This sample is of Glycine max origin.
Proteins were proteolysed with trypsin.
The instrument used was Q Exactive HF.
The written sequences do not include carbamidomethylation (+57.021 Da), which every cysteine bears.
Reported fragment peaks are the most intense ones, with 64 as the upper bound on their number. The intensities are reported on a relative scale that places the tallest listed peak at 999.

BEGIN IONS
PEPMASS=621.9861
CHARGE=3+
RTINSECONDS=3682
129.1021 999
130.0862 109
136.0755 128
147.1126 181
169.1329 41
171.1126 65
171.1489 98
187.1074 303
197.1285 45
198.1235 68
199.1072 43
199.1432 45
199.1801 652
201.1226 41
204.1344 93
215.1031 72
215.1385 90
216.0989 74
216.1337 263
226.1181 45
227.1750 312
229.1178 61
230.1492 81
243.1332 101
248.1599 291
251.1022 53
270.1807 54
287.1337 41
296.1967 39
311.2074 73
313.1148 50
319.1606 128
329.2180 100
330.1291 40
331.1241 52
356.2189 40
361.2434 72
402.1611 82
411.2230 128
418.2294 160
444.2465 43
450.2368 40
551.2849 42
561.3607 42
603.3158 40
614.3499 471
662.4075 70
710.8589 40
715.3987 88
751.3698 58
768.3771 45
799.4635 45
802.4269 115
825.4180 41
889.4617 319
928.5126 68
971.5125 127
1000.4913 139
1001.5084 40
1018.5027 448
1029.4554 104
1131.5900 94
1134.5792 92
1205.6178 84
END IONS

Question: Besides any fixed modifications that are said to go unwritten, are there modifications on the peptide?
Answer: No reportable modification.

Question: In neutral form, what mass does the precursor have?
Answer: Neutral mass: 1862.936 Da; formula: (m/z − 1.00728) × 3.

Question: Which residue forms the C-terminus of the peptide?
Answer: Lysine, i.e. K.

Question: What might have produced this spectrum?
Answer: SKLDSQAYGDHTSIITK (very high, 99%)

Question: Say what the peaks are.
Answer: 129.1021 (y1-H2O), 130.0862 (y1-NH3), 136.0755 (Imm-Y), 147.1126 (y1), 198.1235 (b2-H2O), 199.1072 (b2-NH3), 216.1337 (b2), 230.1492 (y2-H2O), 248.1599 (y2), 287.1337 (internal SQA), 311.2074 (b3-H2O), 313.1148 (internal DSQ-H2O), 329.2180 (b3), 331.1241 (internal DSQ), 361.2434 (y3), 402.1611 (internal DSQA), 444.2465 (b4), 561.3607 (y5), 603.3158 (y11++), 662.4075 (y6), 710.8589 (y13++), 768.3771 (y14++), 799.4635 (y7), 971.5125 (y9), 1134.5792 (y10), 1205.6178 (y11)
Probably co-isolated: DVDYEATMATK (2+), giving 215.1031 (b2), 330.1291 (b3), 450.2368 (y4), 551.2849 (y5), 751.3698 (y7), 1029.4554 (y9)